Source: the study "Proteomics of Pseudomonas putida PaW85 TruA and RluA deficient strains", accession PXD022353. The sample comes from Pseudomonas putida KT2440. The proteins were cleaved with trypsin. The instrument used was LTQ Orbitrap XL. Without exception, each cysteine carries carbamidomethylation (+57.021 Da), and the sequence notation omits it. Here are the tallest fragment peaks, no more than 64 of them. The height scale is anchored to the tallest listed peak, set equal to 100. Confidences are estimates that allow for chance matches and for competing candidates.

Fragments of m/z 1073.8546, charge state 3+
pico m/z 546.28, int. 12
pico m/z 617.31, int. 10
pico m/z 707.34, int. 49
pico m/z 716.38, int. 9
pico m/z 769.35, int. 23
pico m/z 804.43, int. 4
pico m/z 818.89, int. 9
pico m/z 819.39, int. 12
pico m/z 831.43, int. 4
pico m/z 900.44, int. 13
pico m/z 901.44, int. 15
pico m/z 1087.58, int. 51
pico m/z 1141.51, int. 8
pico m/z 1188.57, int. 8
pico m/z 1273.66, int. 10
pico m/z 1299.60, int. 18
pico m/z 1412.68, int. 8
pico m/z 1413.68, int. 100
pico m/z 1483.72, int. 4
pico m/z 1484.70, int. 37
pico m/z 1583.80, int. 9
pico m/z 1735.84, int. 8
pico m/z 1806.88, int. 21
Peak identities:
546.28	y4
617.31	y5
707.34	y12++
716.38	y6
769.35	b14++
818.89	b15++
819.39	b15++ isotope
831.43	y7
1188.57	y10
1299.60	y11-NH3
1413.68	y12
1484.70	y13
1583.80	y14
1735.84	b16
1806.88	b17
Assignment: LFFYQDGVHSASANVVAPQDELDVAGQWR
Confidence: 90%
Other contenders: n/a
Mods: none; Chemical formula: C145H211N39O45; From protein: Sulfur transfer protein complex, TusD subunit (tusD, Q88FT9); Neutral mass: 3218.542 Da